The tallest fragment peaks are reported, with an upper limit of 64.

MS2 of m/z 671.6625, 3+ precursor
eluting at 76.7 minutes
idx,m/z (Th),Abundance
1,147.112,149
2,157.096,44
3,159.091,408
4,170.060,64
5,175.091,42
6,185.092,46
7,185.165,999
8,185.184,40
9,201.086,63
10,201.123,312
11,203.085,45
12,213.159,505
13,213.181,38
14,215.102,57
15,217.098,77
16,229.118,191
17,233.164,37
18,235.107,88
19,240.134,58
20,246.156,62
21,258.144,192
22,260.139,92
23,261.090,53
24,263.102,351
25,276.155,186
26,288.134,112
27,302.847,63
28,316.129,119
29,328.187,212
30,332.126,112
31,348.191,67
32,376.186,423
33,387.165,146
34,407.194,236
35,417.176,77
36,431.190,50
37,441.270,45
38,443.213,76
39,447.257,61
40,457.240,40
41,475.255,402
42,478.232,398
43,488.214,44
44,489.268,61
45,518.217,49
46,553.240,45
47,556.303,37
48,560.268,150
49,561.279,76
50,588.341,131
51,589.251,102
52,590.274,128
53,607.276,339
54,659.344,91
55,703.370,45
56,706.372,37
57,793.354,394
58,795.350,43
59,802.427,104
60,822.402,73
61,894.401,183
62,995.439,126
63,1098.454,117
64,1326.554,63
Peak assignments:
- 147.112: y1
- 159.091: W immonium
- 175.091: internal AM-CO
- 185.165: a2
- 201.086: internal EA
- 201.123: internal DI-CO
- 203.085: internal AM
- 213.159: b2
- 215.102: internal VD
- 217.098: internal LC
- 229.118: internal DI
- 235.107: internal FD-CO
- 258.144: y2-H2O
- 260.139: internal TW-CO
- 261.090: internal ME
- 263.102: internal FD
- 276.155: y2
- 288.134: internal TW
- 316.129: internal WE
- 328.187: internal DIV
- 332.126: internal DLC
- 376.186: internal IFD
- 387.165: internal WEA
- 407.194: y3
- 417.176: internal TWE
- 441.270: internal IVDL
- 443.213: internal DIVD
- 447.257: a4
- 457.240: b4-H2O
- 475.255: b4
- 478.232: y4
- 488.214: internal TWEA
- 489.268: internal IFDI
- 588.341: b5
- 607.276: y5
- 793.354: y6
- 802.427: b7
- 894.401: y7
- 995.439: y8
- 1098.454: y9
Proposed peptide: VIFDIVDLCTTWEAMEK
Chance of being right: 0.99
Could also be: none
Modified residues: none | Molecular formula: C91H141N19O28S2 | Error: +1.1 ppm | Backbone bonds with an ion: 13 of 16 | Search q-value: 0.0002 | Protein match: Aldo-keto reductase family 1 member C3 (AKR1C3, P42330) | Location: 137-153 | Protein's organism: Homo sapiens | Neutral mass: 2011.966 Da | Residues whose order the peaks leave open: V1-I2, F3-D4, V6-D7

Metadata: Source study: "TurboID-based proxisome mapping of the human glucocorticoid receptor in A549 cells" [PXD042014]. The sample under study is from Homo sapiens. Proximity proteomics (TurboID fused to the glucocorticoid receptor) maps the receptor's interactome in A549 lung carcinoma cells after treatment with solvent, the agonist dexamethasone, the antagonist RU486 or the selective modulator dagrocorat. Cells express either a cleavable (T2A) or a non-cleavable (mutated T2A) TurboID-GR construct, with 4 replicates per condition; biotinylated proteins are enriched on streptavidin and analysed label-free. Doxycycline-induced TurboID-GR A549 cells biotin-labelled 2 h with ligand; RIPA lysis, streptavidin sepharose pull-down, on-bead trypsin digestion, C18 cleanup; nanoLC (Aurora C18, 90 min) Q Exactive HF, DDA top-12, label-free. Recorded for this sample: strain: A549; material: cells; extract: streptavidin pull-down of biotinylated proteins. Protein digestion was performed with trypsin. Instrument: Q Exactive HF; fragmentation: HCD.